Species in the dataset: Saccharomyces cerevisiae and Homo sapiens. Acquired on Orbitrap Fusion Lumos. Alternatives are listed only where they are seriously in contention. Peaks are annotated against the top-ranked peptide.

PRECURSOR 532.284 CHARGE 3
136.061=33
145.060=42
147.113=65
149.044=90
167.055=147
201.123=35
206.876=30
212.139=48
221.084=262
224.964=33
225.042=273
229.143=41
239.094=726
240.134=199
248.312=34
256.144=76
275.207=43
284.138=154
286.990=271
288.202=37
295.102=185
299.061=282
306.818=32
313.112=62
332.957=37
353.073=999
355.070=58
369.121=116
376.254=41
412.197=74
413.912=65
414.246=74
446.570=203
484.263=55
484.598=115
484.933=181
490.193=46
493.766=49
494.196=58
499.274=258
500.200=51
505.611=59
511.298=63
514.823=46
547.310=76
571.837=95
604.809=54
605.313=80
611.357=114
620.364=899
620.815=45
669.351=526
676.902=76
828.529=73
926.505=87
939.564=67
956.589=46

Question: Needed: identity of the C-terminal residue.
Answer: Lysine (K)

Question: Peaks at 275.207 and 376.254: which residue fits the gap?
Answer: Subtraction gives 101.047, which matches the residue mass of threonine (T) (101.048).

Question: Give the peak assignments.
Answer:
145.060 → b2
147.113 → y1
240.134 → b3-H2O
275.207 → y2
376.254 → y3
412.197 → internal PWQ
446.570 → y11^3
484.263 → y12^3
571.837 → y10-H3PO4^2
620.364 → y11-H3PO4^2
676.902 → y12-H3PO4^2
828.529 → y8-H3PO4
926.505 → y8
956.589 → y9-H3PO4

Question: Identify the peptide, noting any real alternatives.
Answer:
1. GSLPWQGLKAT(+79.97)TKK 90%
2. GSLPWQGLKATT(+79.97)KK 10%
Same sequence; the site is what is uncertain.